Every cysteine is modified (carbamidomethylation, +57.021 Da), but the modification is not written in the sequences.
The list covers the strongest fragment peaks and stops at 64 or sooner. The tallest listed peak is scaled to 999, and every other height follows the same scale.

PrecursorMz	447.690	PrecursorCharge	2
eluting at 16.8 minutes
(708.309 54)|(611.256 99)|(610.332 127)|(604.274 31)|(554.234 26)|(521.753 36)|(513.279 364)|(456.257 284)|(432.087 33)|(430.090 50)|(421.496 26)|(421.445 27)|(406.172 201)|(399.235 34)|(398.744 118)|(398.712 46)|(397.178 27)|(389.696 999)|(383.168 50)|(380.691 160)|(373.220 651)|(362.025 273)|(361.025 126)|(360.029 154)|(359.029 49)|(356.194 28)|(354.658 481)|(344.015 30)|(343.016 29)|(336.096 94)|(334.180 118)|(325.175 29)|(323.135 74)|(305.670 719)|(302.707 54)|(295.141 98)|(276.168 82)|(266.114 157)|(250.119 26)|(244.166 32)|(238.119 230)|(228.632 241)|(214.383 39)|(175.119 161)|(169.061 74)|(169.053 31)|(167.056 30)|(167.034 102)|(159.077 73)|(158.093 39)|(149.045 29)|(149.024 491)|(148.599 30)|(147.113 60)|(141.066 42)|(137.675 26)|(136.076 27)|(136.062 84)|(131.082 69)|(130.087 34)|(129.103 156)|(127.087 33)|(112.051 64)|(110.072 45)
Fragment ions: 175.119 y1 +R, 276.168 y2 +T, 373.220 y3 +P, 554.234 y4 +T(ph), 611.256 y5 +G, 708.309 y6 +P, 354.658 y6²⁺, 383.168 y7²⁺ +G, 158.093 y1-NH3, 356.194 y3-NH3, 456.257 y4-H3PO4, 228.632 y4-H3PO4²⁺, 513.279 y5-H3PO4, 610.332 y6-H3PO4, 305.670 y6-H3PO4²⁺, 334.180 y7-H3PO4²⁺, 169.061 b2-H2O, 266.114 b3-H2O, 323.135 b4-H2O, 159.077 a2, 336.096 int PGT(ph)
Assignment: EGPGT(ph)PTR
Confidence: 99%
PTMs: phosphorylation on T5; Explained intensity: 48%; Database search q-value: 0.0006; From protein: Zinc finger and BTB domain-containing protein 16 (ZBTB16, Q05516); Protein positions: 278-285; Organism: Homo sapiens; Precursor neutral mass: 893.365 Da

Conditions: This sample is of Homo sapiens origin. Sample details: material: brain tissue, hippocampal formation; clinical group: Alzheimer's disease (Braak stage III-IV); extract: Fe(III)-IMAC phosphopeptide enrichment. The protease here was trypsin. The fragmentation method was HCD, and the measurements were made on Q Exactive HF.